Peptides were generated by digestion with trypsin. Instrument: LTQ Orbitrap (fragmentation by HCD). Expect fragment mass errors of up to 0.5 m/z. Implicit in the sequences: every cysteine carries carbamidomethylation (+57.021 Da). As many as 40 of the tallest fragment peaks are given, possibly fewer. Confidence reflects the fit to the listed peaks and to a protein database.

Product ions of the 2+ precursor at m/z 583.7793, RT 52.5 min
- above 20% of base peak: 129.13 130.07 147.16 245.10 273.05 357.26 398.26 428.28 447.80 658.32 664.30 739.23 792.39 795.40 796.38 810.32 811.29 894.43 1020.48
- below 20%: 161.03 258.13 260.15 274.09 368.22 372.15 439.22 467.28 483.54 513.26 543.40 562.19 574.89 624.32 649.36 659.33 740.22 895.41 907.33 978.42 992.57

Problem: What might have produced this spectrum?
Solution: (+26.02)-DMVHDDAPLK
Probability correct: 85%

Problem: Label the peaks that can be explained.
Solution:
y1-H2O: 129.13
y1-NH3: 130.07
y1: 147.16
a2: 245.10
y2: 260.15
b2: 273.05
y3: 357.26
b3: 372.15
y7++: 398.26
y4: 428.28
y8++: 447.80
y9++: 513.26
y5: 543.40
p-H2O++: 574.89
b5: 624.32
y6: 658.32
y6 isotope: 659.33
b6: 739.23
b6 isotope: 740.22
b7-H2O: 792.39
y7: 795.40
y7 isotope: 796.38
b7: 810.32
b7 isotope: 811.29
y8: 894.43
y8 isotope: 895.41
b8: 907.33
b9: 1020.48

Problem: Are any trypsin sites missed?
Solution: The peptide contains none.

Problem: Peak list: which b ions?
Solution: b2, b3, b5, b6, b7, b8 and b9.

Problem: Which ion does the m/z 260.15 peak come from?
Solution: m/z 260.15: y2, the last 2 residues (LK), charge 1+.

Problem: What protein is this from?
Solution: Vitellogenin 4 precursor (vtg4, A0A8M1NAN4), residues 323 to 332; number of other genes with the same peptide: 1.